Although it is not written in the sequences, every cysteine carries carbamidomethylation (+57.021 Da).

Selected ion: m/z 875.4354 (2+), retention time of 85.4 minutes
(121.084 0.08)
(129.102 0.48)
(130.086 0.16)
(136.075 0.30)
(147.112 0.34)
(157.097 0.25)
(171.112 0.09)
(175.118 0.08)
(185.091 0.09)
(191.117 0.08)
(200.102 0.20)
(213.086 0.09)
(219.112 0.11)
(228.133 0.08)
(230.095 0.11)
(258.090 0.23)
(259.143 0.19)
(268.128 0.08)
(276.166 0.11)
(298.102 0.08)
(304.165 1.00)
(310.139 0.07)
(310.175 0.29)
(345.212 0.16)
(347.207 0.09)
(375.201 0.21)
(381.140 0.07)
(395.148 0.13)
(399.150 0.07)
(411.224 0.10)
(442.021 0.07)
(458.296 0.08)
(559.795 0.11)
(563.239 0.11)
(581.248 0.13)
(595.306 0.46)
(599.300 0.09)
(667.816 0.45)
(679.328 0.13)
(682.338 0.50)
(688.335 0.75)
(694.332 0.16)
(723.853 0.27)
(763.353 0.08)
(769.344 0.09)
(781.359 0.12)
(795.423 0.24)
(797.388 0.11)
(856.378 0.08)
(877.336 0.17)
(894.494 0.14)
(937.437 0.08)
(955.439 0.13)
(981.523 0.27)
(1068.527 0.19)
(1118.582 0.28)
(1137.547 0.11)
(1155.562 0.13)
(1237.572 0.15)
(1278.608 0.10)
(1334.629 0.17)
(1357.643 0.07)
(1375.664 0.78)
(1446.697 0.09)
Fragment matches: 147.11 (y1 +K), 310.18 (y2 +Y), 411.22 (y3 +T), 595.31 (y5 +PS), 682.34 (y6 +S), 795.42 (y7 +I), 894.49 (y8 +V), 981.52 (y9 +S), 1118.58 (y10 +H), 559.80 (y10²⁺), 1278.61 (y11 +C), 1375.66 (y12 +P), 688.34 (y12²⁺), 1446.70 (y13 +A), 723.85 (y13²⁺), 797.39 (y14²⁺ +F), 157.10 (b2 +GV), 304.17 (b3 +F), 375.20 (b4 +A), 769.34 (b7 +PCH), 856.38 (b8 +S), 955.44 (b9 +V), 1068.53 (b10 +I), 1155.56 (b11 +S), 130.09 (y1-NH3), 1357.64 (y12-H2O), 679.33 (y12-H2O²⁺), 937.44 (b9-H2O), 1137.55 (b11-H2O), 129.10 (a2), 347.21 (a4), 185.09 (internal SP), 191.12 (internal FA-CO), 219.11 (internal FA), 230.10 (internal PC-CO), 258.09 (internal PC), 395.15 (internal PCH), 581.25 (internal PCHSV), 694.33 (internal PCHSVI), 136.08 (Imm-Y)
Interpretation: GVFAPCHSVISPSTYK [high, 99%]
Mods: only the fixed ones | Molecular formula: C79H120N20O23S | Monoisotopic mass: 1748.8556 Da | Precursor mass error: +0.4 ppm | Share of listed intensity explained: 76% | Bond coverage: 13 of 15 | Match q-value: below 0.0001 | Protein: VWFD domain-containing protein (A0A671UB16) | Precursor neutral mass: 1748.856 Da | Residues the ladder does not order: G1-V2, P12-S13

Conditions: Organism(s): Sparus aurata. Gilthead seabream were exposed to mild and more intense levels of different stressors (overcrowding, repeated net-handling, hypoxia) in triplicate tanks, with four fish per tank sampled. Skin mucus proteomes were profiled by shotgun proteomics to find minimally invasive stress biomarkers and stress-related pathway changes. Recorded for this sample: material: skin mucus; treatment: hypoxia. For digestion, trypsin was used. The instrument used was Q Exactive.